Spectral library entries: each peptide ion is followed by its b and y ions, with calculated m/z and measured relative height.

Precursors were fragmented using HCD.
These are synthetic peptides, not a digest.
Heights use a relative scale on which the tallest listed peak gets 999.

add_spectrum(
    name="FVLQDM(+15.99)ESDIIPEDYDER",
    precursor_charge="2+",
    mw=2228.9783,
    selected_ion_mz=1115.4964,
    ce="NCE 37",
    mz=np.array([175.12,247.14,304.16,360.23,419.19,488.29,582.25,603.31,697.28,826.32,923.37,1036.46,1081.45,1149.54,1264.57,1351.60,1480.64]),
    intensity=np.array([180,270,699,50,50,10,310,20,140,30,999,190,20,140,50,90,40]),
    assignment=["y1","b2","y2","b3","y3","b4","y4","b5","y5","y6","y7","y8","b9","y9","y10","y11","y12"]
)

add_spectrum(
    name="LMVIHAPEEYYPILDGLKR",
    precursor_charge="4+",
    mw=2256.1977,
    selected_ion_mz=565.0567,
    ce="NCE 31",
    mz=np.array([175.12,237.16,245.13,294.68,297.68,304.53,344.20,351.22,456.29,457.28,473.32,510.76,531.62,537.82,588.35,592.29,594.34,600.98,619.35,638.68,665.38,671.70,683.87,701.43,715.38,762.43,796.92,814.51,832.44,900.97,911.57,1020.52,1074.63,1183.58,1237.69]),
    intensity=np.array([130,110,280,40,30,30,40,100,999,90,260,30,130,230,350,80,50,240,40,60,100,150,40,589,140,30,230,200,150,90,979,90,60,70,30]),
    assignment=["y1","y4²⁺","b2","y5²⁺","b5²⁺","y8³⁺","b3","y6²⁺","y8²⁺","b4","y4","b9²⁺","y13³⁺","y9²⁺","y5","b10²⁺","b5","y15³⁺","y10²⁺","y16³⁺","b6","y17³⁺","y11²⁺","y6","y18³⁺","b7","y13²⁺","y7","y14²⁺","y15²⁺","y8","b9","y9","b10","y10"]
)

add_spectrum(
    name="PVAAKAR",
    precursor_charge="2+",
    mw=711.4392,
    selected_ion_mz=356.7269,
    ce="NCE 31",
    mz=np.array([175.12,197.13,258.67,268.17,308.20,339.20,374.25,445.29,516.33,615.39]),
    intensity=np.array([70,150,40,50,40,20,40,140,999,360]),
    assignment=["y1","b2","y5²⁺","b3","y6²⁺","b4","y3","y4","y5","y6"]
)

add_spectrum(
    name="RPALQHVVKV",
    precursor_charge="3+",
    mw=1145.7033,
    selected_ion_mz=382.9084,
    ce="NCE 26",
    mz=np.array([118.09,246.18,254.16,283.67,291.19,325.20,345.25,352.20,401.74,438.28,444.32,451.27,495.81,515.32,566.34,581.38,703.40,802.47,901.54]),
    intensity=np.array([272,337,39,52,195,272,221,999,779,493,208,415,52,130,700,221,260,143,78]),
    assignment=["y1","y2","b2","b5²⁺","y5²⁺","b3","y3","b6²⁺","b7²⁺","b4","y4","b8²⁺","y9²⁺","b9²⁺","b5","y5","b6","b7","b8"]
)

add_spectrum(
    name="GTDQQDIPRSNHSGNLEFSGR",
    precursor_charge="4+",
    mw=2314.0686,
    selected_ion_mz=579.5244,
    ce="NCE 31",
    mz=np.array([159.08,175.12,232.14,233.62,274.10,319.17,402.16,466.24,519.92,552.27,557.62,595.28,595.96,638.65,652.80,675.31,681.33,714.33,719.67,779.38,804.36,822.41,835.92,879.43,893.43,925.42,957.46,966.46]),
    intensity=np.array([517,79,45,34,22,258,22,876,225,213,382,808,337,393,45,438,202,584,999,920,45,168,348,460,314,123,359,337]),
    assignment=["b2","y1","y2","y4²⁺","b3","y3","b4","y4","y14³⁺","y10²⁺","y15³⁺","y5","y16³⁺","y17³⁺","y12²⁺","b12²⁺","y18³⁺","b20³⁺","y19³⁺","y14²⁺","b15²⁺","y7","y15²⁺","y8","y16²⁺","b17²⁺","y17²⁺","y9"]
)

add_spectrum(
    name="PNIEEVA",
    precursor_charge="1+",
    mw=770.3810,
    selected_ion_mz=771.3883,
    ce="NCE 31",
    mz=np.array([189.12,212.10,325.19,454.23,583.27,682.34]),
    intensity=np.array([20,999,490,330,450,110]),
    assignment=["y2","b2","b3","b4","b5","b6"]
)

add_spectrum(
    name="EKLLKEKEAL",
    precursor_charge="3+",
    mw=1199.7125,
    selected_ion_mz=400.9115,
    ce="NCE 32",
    mz=np.array([132.10,203.14,258.14,332.18,359.21,371.23,415.75,460.28,472.29,484.31,535.32,536.34,589.32,612.41,717.41,741.45,830.50]),
    intensity=np.array([999,200,240,27,186,253,173,186,186,120,160,93,333,53,346,80,120]),
    assignment=["y1","y2","b2","y3","y6²⁺","b3","y7²⁺","y4","y8²⁺","b4","b9²⁺","y9²⁺","y5","b5","y6","b6","y7"]
)